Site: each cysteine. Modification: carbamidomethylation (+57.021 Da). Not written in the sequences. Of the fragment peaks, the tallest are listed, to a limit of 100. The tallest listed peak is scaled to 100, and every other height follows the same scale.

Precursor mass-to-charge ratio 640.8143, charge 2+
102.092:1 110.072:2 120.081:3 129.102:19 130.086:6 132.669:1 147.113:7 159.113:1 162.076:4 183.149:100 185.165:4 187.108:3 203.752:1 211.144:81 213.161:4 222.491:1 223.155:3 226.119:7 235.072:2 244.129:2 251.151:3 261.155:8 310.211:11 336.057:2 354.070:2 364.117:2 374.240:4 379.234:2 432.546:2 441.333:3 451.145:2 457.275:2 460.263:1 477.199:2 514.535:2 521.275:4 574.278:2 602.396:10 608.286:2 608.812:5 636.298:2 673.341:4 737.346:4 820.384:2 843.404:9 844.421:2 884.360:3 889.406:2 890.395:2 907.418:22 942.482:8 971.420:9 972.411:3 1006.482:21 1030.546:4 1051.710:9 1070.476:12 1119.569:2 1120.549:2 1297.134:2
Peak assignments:
m/z 147.113: y1
m/z 261.155: y2
m/z 374.240: y3
m/z 521.275: y4
m/z 636.298: y5
m/z 737.346: y6
m/z 971.420: y8
m/z 1070.476: y9
m/z 211.144: b2
m/z 310.211: b3
m/z 129.102: y1-H2O
m/z 130.086: y1-NH3
m/z 244.129: y2-NH3
m/z 457.275: y4-CH4SO
m/z 820.384: y7-CH4SO
m/z 907.418: y8-CH4SO
m/z 477.199: y8-H2O^2
m/z 1006.482: y9-CH4SO
m/z 1119.569: y10-CH4SO
m/z 379.234: b4-H2O
m/z 183.149: a2
m/z 608.812: p-CH4SO^2
m/z 159.113: internal VS-CO
m/z 185.165: internal LV-CO
m/z 187.108: internal VS
m/z 213.161: internal LV
m/z 235.072: internal SM[Oxidation]
m/z 364.117: internal M[Oxidation]TD
Call: PLVSM[Oxidation]TDM[Oxidation]LNK
Confidence: 99%
Formula: C53H93N13O19S2 | Calculated mass: 1279.6152 Da | Error: -0.9 ppm | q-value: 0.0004 | Observed mass: 1279.614 Da

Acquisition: The protease used was trypsin. What were the spectra measured on? Q Exactive. Where isotope peaks gave a fragment's charge, it was converted to its singly charged m/z.